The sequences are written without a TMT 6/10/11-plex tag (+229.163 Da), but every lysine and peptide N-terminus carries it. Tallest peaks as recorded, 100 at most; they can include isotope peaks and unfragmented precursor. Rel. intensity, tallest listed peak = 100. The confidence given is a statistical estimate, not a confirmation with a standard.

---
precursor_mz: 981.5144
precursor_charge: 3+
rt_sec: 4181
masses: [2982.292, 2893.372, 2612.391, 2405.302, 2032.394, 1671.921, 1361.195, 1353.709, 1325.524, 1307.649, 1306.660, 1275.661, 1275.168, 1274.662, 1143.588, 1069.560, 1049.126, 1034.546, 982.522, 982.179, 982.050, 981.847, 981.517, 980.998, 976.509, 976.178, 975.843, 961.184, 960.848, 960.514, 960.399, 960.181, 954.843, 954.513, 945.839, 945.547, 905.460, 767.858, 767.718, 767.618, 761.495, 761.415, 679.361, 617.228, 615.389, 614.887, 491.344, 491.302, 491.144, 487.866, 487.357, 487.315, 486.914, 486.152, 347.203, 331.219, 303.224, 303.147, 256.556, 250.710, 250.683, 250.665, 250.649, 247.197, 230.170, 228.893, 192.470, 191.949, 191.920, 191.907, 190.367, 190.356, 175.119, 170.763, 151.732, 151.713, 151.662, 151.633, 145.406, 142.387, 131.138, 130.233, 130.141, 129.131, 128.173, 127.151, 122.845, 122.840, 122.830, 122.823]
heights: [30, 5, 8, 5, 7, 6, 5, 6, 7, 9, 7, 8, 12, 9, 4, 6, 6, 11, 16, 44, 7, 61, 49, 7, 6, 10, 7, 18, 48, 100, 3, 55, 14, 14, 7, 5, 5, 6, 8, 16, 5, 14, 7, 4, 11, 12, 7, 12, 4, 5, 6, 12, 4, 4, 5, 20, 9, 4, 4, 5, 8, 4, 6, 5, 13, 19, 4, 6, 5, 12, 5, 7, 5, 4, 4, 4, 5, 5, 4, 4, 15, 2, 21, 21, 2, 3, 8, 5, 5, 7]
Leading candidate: TPVMM(+15.99)APTAAQGLAHSQGEKDTAR (prob. 0.50); or TPVM(+15.99)MAPTAAQGLAHSQGEKDTAR (prob. 0.35)
Measured neutral mass: 2941.521 Da
Explained peaks for the leading candidate: reporter 129.131; reporter 130.141; reporter 131.138; y1 175.119; cleaved tag 230.170; a1 303.224; b1 331.219; y3 347.203; y10++ 679.361; b16++ 905.460; prec-CH4SO+++ 960.181; prec-CH4SO+++ isotope 960.514; prec-CH4SO+++ 2nd isotope 960.848; prec-CH4SO+++ 3rd isotope 961.184; prec-NH3+++ 975.843; prec-NH3+++ isotope 976.178; prec-NH3+++ 2nd isotope 976.509; prec+++ 981.517; prec+++ isotope 981.847; prec+++ 2nd isotope 982.179; y19++ 1069.560; y23-CH4SO++ 1274.662; y23-CH4SO++ isotope 1275.168; y23-CH4SO++ 2nd isotope 1275.661; y23++ 1306.660

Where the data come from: The sample under study is from Lacticaseibacillus rhamnosus. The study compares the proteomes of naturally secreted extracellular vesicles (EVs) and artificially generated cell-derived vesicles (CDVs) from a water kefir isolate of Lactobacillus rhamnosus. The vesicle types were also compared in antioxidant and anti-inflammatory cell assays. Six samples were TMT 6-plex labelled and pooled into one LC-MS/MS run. Experimental condition: strain: BS-Pro-8 (KCTC 15876BP); material: bacterial vesicles (extracellular vesicles and cell-derived vesicles, pooled); method: TMT 6-plex, nano-LC C18, Orbitrap Exploris 480; tmt channels: extracellular vesicles and cell-derived vesicles. Protein digestion was performed with trypsin. Fragmentation type: HCD.